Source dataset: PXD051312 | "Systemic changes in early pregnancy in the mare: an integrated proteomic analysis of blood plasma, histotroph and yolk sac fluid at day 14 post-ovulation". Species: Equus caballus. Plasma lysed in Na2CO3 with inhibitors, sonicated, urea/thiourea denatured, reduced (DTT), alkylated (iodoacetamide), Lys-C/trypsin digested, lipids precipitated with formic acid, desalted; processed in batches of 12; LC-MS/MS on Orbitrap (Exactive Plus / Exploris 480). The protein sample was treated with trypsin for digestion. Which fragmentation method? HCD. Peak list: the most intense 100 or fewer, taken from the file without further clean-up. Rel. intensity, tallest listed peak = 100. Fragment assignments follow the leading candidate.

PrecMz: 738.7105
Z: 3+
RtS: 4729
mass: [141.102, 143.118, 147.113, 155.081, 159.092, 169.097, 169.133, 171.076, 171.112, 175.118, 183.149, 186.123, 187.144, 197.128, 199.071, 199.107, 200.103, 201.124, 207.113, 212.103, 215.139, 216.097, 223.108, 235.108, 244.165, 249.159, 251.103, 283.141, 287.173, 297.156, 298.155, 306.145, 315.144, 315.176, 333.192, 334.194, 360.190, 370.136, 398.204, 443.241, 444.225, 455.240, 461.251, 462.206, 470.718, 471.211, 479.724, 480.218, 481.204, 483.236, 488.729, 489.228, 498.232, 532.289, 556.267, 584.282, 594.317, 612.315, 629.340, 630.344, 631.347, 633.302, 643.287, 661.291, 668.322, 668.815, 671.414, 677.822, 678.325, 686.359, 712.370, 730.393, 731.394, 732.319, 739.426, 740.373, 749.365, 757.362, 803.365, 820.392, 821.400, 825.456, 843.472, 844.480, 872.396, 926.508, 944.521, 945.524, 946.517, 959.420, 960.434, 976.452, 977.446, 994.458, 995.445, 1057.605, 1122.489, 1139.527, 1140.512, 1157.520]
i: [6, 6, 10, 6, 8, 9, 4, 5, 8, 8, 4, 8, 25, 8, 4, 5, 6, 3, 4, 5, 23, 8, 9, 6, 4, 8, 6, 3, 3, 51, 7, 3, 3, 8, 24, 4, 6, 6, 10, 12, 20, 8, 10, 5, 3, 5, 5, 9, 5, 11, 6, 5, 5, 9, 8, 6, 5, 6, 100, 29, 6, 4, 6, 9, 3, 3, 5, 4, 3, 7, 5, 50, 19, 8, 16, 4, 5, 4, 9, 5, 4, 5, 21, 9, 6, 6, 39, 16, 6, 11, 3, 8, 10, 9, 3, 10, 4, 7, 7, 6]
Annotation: int(PA-CO) (141.102) | y1 (147.113) | W immonium (159.092) | int(PA) (169.097) | int(TP-CO) (171.112) | int(GK) (186.123) | int(LT-CO) (187.144) | int(LT-H2O) (197.128) | b2-NH3 (199.071) | int(TP) (199.107) | int(AQ) (200.103) | int(YA-CO) (207.113) | int(LT) (215.139) | b2 (216.097) | int(SY-CO) (223.108) | int(YA) (235.108) | int(SY) (251.103) | int(PAQ) (297.156) | int(YAA) (306.145) | int(QW) (315.144) | y5^2 (315.176) | y2 (333.192) | y2 isotope (334.194) | b4-NH3 (370.136) | int(TPAQ) (398.204) | y3-H2O (443.241) | y3-NH3 (444.225) | y3 (461.251) | int(PAQW) (483.236) | b10-H2O^2 (488.729) | b10-H2O^2 isotope (489.228) | b5-NH3 (498.232) | y4 (532.289) | y5-NH3 (612.315) | y5 (629.340) | y5 isotope (630.344) | y5 2nd isotope (631.347) | b6-NH3 (661.291) | b13-NH3^2 (677.822) | b13-NH3^2 isotope (678.325) | y6-H2O (712.370) | y6 (730.393) | y6 isotope (731.394) | b7 (749.365) | b8-NH3 (803.365) | b8 (820.392) | b8 isotope (821.400) | y7-H2O (825.456) | y7 (843.472) | y7 isotope (844.480) | y8-H2O (926.508) | y8 (944.521) | y8 isotope (945.524) | b10-H2O (976.452) | b10-NH3 (977.446) | b10 (994.458) | y9 (1057.605) | b11-H2O (1139.527) | b11 (1157.520)
Potential peptides:
#1 QSNGKYAASSYLTLTPAQWK | almost certain, 99%
Elemental formula: C100H152N26O31; Calculated mass: 2213.1117 Da; Precursor mass error: -0.9 ppm; Bonds covered: 13 of 19; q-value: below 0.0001; Source protein: Immmunoglobulin lambda light chain variable region (IGL, A0A0A1E6L5); Organism: Equus caballus